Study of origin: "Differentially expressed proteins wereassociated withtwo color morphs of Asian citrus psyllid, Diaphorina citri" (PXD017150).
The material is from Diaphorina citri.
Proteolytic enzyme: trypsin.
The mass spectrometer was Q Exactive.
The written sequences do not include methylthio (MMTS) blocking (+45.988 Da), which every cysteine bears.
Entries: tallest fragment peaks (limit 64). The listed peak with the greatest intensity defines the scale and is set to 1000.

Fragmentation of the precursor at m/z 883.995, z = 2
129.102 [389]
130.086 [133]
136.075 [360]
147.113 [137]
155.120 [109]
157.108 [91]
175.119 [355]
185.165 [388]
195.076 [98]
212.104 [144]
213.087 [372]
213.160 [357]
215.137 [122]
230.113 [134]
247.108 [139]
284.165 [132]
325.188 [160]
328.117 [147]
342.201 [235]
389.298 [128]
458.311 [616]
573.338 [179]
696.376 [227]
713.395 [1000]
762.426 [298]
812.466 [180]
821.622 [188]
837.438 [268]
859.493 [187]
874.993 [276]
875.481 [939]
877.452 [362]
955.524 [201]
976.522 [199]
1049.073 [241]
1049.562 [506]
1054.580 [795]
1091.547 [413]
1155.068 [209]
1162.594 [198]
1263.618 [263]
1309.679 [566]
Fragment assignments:
y1 175.119
y4 458.311
y5 573.338
y9 955.524
b7 713.395
b8 812.466
b13 1309.679
y1-H2O 157.108
b7-NH3 696.376
parent-H2O²⁺ 874.993
parent-NH3²⁺ 875.481
int IV-CO 185.165
int TGA-H2O 212.104
int IV 213.160
int TGA 230.113
int DLL 342.201
Top candidate: RTGAIVDVPVGEDLLGR - 90%
Modified residues: none | Molecular formula: C76H131N23O25 | Bond coverage: 5 of 16 | Observed mass: 1765.975 Da